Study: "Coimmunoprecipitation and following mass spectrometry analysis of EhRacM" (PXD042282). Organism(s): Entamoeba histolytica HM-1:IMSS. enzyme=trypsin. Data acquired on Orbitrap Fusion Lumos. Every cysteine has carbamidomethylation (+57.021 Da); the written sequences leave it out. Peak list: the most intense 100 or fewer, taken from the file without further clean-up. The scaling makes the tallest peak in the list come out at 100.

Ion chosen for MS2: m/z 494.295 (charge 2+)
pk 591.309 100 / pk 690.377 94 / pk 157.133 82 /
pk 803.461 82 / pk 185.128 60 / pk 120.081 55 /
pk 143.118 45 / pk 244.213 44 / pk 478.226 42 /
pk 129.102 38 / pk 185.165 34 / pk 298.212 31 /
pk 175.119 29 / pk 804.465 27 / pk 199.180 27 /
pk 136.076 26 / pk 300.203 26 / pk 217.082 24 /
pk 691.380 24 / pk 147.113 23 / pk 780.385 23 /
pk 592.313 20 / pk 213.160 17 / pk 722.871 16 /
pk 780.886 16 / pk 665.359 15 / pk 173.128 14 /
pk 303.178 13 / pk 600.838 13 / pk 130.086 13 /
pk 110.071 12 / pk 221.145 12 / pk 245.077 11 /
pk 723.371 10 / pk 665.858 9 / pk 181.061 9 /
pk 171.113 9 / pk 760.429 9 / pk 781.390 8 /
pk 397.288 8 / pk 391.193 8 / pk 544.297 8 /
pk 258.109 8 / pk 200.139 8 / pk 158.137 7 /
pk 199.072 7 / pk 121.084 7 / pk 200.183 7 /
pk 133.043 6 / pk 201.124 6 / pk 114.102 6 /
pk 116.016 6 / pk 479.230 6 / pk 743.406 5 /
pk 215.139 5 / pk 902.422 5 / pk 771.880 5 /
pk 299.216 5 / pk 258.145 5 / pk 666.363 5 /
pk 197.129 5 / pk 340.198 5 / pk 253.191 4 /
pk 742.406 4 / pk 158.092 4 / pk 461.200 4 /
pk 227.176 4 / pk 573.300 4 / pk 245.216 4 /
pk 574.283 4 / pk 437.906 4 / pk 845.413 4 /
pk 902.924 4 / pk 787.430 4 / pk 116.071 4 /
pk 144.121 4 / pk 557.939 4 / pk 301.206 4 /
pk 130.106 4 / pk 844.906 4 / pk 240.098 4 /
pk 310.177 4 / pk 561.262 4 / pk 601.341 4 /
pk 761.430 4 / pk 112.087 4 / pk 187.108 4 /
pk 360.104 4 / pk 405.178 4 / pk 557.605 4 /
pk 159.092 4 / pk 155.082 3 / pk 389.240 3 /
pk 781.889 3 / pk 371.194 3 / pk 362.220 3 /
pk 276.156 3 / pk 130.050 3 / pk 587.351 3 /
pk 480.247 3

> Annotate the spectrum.
112.087	immonium R-NH3
157.133	a(2)
158.092	y(1)-NH3
158.137	a(2) 13C
173.128	internal LS-CO
175.119	y(1)
185.128	b(2)
185.165	internal IV-CO
199.072	internal SE-H2O
199.180	internal II-CO
200.183	internal II-CO 13C
201.124	internal LS
213.160	internal IV
217.082	internal SE
227.176	internal II
298.212	b(3)
299.216	b(3) 13C
391.193	y(3)
461.200	y(4)-NH3
478.226	y(4)
479.230	y(4) 13C
573.300	y(5)-H2O
574.283	y(5)-NH3
591.309	y(5)
592.313	y(5) 13C
690.377	y(6)
691.380	y(6) 13C
803.461	y(7)
804.465	y(7) 13C

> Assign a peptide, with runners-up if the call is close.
{"AIIVLSSER": "confident"}

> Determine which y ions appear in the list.
y1, y3, y4, y5, y6 and y7.

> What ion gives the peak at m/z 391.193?
You are looking at y(3) at m/z 391.193, which corresponds to the last 3 residues (SER), charge 1+.